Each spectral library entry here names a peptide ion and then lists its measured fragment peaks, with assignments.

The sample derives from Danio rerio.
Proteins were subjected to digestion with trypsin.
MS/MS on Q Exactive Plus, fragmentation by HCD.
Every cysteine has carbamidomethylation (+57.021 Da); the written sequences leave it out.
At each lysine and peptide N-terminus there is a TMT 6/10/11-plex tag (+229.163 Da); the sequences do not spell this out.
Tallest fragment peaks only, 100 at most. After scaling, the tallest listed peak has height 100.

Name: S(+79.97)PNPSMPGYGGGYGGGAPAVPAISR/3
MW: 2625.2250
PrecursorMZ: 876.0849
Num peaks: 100
101.071 4
102.055 5
110.071 4
120.080 7
136.075 32 imm(Y)
141.101 7 int(AP-28)
155.080 9 int(PG)
167.080 5
169.096 29 int(AP)
172.107 4
173.149 6
175.118 12 y1
226.117 4 int(GAP)
230.169 27 tag ion
243.107 5 int(GGGA)
248.180 7
262.149 7 y2
268.164 10 int(PAV)
286.700 4
290.148 11
299.190 8
301.205 5
318.142 6 int(PGY)
331.216 10
335.226 9
375.164 5 int(PGYG)
376.273 19
387.671 4
397.166 21 b1
404.191 3
405.742 11 y8^2
432.185 4 int(PGYGG)
461.210 5
470.772 4
471.196 4
472.791 7
473.325 14
475.340 4
485.758 4
489.206 8 int(PGYGGG)
510.283 4 b3-98
512.847 6
526.294 5 y5-17
543.321 64 y5
559.222 4
572.392 10
580.268 4 a3
586.410 6
608.260 27 b3
624.274 14 int(PNPSMP)
642.389 7 y6
652.269 6
669.447 7
683.825 4
694.366 6 b5-98
713.426 4 y7
774.332 14 b5-18
777.719 12
779.400 5
781.417 4
792.341 8 b5
797.409 4
804.902 13
805.322 4
807.395 8
808.413 6
810.392 4
810.478 100 y8
817.911 9
823.061 5
823.400 19
825.407 15 b6-98
826.912 25
828.409 10
843.414 7 parent-98^3
852.424 13 y19^2
853.914 4
855.972 4
866.376 4
878.380 4
881.517 6 y9
894.368 7
895.386 13 a6
905.373 49 b6-18
908.449 6
923.383 40 b6
936.482 9
938.541 13 y10
941.394 5
995.559 17 y11
1052.579 46 y12
1077.455 5 b8
1144.522 4
1215.633 4 y13
1216.633 5 y13 iso1
1240.514 4 b9
1329.671 4 y15
1386.708 7 y16
1387.705 7 y16 iso1
1411.573 4 b12
Conf.: 0.99

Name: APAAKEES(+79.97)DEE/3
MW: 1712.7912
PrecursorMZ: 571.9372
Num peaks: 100
102.055 30 imm(E)
110.071 9
113.071 3
148.060 50 y1
173.149 2
175.118 5
185.055 3
185.636 2
195.076 2
199.633 3
213.086 2
224.103 5
229.166 3
230.170 28 tag ion
241.081 12
248.180 8
259.092 17 y2-18
268.092 2
273.211 11 a1
277.102 2 y2
296.087 12
301.206 36 b1
314.097 7
335.134 2
353.145 6
376.275 6
379.124 7
397.134 3
398.257 2 b2
407.119 6
419.582 3
423.251 4
425.129 13
425.906 2
429.302 4 int(AK)
430.300 3
431.910 4
435.301 15
441.241 4
441.300 3 a3
443.139 4
445.258 5
447.244 6
448.797 8
449.298 100 b5^2
461.150 2 y4-98
469.296 24 b3
473.327 3
484.255 2
487.306 4 int(KE)
499.822 15
513.318 6
513.820 64 b6^2
518.151 3
523.323 4
524.978 3
525.646 2
527.270 2
530.984 2
536.161 3
538.973 2
539.614 2
540.332 8 b4
547.309 2
547.563 4
547.813 14
548.064 7
552.066 2
552.313 2
554.171 3
557.362 3
557.638 4
564.346 5
577.841 2
578.341 15 b7^2
597.392 4 int(PAAK)
612.852 10 b8-98^2
621.362 2
621.862 3
634.369 3
660.341 2
661.359 11
669.864 6
670.365 83 b9-98^2
677.707 2
679.372 5
712.887 2
719.351 5 b9^2
720.888 20
725.882 4
726.432 2 int(PAAKE)
734.383 2
734.885 37 b10-98^2
743.889 4
783.872 4 b10^2
800.396 4
1039.520 5
1168.558 2
1183.595 2
1184.600 3
Conf.: 0.99